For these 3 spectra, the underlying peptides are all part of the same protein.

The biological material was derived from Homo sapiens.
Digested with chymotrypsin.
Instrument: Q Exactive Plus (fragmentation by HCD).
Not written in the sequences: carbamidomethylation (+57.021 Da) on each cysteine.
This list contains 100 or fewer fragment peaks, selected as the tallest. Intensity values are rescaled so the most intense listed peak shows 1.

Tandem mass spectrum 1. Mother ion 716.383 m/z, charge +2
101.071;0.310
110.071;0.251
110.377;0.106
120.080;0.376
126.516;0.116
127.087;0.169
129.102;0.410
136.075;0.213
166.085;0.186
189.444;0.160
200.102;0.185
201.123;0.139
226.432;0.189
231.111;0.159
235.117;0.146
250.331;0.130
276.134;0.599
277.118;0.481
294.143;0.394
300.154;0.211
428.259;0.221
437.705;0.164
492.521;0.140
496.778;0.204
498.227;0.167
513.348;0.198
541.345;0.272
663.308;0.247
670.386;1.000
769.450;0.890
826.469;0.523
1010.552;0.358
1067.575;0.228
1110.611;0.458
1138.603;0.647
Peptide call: ASRLIEVGPSGAQF [0.99]
What each peak is:
Q immonium: 101.07
F immonium: 120.08
y1: 166.09
internal AQ: 200.10
y2-H2O: 276.13
y2-NH3: 277.12
y2: 294.14
b4: 428.26
b10-H2O++: 496.78
a5: 513.35
b5: 541.35
y7: 663.31
b6: 670.39
b7: 769.45
b8: 826.47
b10: 1010.55
b11: 1067.58
b12: 1138.60

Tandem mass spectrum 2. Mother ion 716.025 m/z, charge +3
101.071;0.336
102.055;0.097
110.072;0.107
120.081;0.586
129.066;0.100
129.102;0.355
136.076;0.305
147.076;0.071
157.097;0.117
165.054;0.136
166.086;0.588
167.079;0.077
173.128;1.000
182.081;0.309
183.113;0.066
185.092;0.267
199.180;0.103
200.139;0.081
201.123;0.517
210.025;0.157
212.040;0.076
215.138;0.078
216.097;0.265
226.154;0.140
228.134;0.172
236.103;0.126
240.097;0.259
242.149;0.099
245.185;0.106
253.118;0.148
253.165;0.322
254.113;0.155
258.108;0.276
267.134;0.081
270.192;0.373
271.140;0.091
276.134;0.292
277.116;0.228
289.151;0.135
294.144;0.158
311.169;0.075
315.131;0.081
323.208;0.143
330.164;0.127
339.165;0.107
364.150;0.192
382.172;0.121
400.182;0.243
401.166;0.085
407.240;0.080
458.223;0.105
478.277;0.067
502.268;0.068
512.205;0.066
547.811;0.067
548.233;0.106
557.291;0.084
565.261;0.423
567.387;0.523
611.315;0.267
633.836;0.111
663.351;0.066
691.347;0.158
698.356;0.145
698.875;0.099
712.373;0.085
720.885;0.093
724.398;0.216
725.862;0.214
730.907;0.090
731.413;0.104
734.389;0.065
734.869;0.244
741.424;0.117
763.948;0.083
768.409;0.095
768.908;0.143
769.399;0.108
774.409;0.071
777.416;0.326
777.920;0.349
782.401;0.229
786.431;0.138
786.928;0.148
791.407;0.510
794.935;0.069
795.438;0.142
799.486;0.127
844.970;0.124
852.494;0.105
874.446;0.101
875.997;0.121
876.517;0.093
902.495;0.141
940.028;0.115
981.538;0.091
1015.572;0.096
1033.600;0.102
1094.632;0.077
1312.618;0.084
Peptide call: LRPEDLKELGDDSLPSSQF [0.99]
What each peak is:
Q immonium: 101.07
E immonium: 102.06
F immonium: 120.08
y1: 166.09
b2-NH3: 253.17
b2: 270.19
y2-H2O: 276.13
y2-NH3: 277.12
y2: 294.14
y3-NH3: 364.15
internal PSSQ: 400.18
internal LGDD: 401.17
b4-H2O: 478.28
b9++: 547.81
y5-NH3: 548.23
y5: 565.26
b5: 611.32
b11++: 633.84
b12++: 691.35
b6: 724.40
b13-H2O++: 725.86
b13++: 734.87
b14-H2O++: 782.40
b14++: 791.41
b7: 852.49
b16-H2O++: 874.45
b8: 981.54

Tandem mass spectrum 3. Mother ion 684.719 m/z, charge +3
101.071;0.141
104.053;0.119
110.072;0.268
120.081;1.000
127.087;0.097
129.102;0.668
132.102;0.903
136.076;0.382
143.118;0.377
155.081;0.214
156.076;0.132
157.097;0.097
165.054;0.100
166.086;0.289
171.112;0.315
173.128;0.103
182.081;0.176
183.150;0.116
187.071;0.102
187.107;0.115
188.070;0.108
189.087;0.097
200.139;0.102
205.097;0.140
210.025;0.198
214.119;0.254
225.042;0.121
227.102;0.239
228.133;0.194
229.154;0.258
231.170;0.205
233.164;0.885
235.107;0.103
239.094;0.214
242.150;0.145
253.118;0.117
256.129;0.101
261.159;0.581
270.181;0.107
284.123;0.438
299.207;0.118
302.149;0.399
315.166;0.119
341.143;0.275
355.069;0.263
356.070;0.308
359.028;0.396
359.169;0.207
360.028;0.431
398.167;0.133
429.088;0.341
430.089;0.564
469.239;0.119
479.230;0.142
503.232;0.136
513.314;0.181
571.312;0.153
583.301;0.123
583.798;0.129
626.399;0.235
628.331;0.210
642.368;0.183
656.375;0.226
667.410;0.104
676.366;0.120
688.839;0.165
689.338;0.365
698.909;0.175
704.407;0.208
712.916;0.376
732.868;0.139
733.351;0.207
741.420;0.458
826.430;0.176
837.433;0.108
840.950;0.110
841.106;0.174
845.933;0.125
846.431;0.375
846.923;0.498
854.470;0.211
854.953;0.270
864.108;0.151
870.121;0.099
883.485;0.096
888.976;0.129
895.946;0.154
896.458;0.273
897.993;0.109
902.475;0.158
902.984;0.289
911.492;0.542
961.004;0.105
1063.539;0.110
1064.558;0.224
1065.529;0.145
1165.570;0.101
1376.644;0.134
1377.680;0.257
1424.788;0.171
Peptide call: AVVSRIKQDSNLIGPEGGVL [0.99]
What each peak is:
Q immonium: 101.07
y1: 132.10
a2: 143.12
b2: 171.11
internal GGV: 214.12
y2: 231.17
b3: 270.18
internal GPE: 284.12
internal SNL: 315.17
internal GPEG: 341.14
b5: 513.31
y6: 571.31
b6: 626.40
y7: 628.33
b12++: 656.38
b13-NH3++: 704.41
b13++: 712.92
y8: 741.42
b16++: 854.47
y17-NH3++: 883.49
b18-NH3++: 902.98
b18++: 911.49

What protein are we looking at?
Ankyrin-2 (ANK2, Q01484).